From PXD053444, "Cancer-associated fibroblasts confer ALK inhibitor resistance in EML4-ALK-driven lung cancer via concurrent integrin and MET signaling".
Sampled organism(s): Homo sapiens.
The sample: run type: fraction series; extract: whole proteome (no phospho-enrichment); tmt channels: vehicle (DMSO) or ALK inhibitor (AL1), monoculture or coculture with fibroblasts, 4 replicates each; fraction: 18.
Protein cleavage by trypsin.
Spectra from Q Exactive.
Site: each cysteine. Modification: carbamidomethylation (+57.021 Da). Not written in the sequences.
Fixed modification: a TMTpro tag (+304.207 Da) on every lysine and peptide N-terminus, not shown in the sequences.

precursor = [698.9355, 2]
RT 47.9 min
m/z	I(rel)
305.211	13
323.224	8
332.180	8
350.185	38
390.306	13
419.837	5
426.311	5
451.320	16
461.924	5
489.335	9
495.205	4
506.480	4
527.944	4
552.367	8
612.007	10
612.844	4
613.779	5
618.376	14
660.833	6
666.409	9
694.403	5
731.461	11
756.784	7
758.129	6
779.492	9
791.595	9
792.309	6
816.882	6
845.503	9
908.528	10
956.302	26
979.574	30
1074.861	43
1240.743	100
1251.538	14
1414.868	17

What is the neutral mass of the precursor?
The calculation (m/z − 1.00728) × 2 returns 1395.856 Da.

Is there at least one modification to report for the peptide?
Modifications to report: none.

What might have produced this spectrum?
1) IAELNTK: almost certain

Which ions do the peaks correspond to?
451.320  y1
552.367  y2
666.409  y3
779.492  y4
908.528  y5
979.574  y6
489.335  b2
618.376  b3
731.461  b4
845.503  b5
390.306  a1
305.211  cleaved tag

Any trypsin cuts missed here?
Zero.

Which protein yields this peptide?
Dystonin (DST, Q03001), residues 4505 to 4511.

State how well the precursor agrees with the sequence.
Calculated m/z: 698.9364; error: -1.3 ppm.

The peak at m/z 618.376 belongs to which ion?
What appears at m/z 618.376 is b3, namely the first 3 residues (IAE), charge 1+.